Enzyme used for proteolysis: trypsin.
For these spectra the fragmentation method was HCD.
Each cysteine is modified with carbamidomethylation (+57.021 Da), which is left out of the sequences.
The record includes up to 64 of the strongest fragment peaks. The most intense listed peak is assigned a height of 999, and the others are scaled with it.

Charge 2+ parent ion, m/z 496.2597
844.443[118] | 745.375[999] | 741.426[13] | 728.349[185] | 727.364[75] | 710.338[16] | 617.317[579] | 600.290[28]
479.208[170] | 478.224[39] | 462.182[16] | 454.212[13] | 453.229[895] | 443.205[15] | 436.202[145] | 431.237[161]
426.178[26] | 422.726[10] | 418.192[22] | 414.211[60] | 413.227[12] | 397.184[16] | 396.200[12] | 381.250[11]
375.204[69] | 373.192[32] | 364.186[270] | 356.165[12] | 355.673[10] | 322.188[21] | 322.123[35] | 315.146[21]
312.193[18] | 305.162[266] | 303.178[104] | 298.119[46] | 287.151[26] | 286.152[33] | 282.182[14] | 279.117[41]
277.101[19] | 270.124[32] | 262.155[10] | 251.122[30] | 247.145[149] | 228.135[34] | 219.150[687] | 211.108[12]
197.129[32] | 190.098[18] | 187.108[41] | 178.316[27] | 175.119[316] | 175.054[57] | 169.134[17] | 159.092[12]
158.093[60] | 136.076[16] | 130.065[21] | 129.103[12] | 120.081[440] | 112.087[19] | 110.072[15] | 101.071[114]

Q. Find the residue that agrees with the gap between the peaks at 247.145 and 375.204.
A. That is a gap of 128.059, so it matches glutamine (Q) (residue mass 128.059).

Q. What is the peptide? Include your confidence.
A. FVQWQQR (high, 99%)

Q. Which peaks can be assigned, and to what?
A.
y5: 745.375
a2: 219.150
y4: 617.317
imm(F): 120.081
y1: 175.119
y5-NH3: 728.349
y3: 431.237
b2: 247.145
y6: 844.443
imm(Q): 101.071
y2: 303.178
b3: 375.204
y3-NH3: 414.211
y1-NH3: 158.093
internal-VQ: 228.135
y2-NH3: 286.152
y5 2+: 373.192
y4-NH3: 600.290
internal-QW-CO: 287.151
internal-QW: 315.146
imm(R-NH3): 112.087
internal-QWQ: 443.205
imm(W): 159.092
y3-H2O: 413.227
y6 2+: 422.726

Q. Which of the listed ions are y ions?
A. y1, y2, y3, y4, y5 and y6.

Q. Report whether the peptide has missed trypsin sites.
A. None.

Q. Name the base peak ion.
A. m/z 745.375 is assigned as y5, that is, the last 5 residues (QWQQR), charge 1+.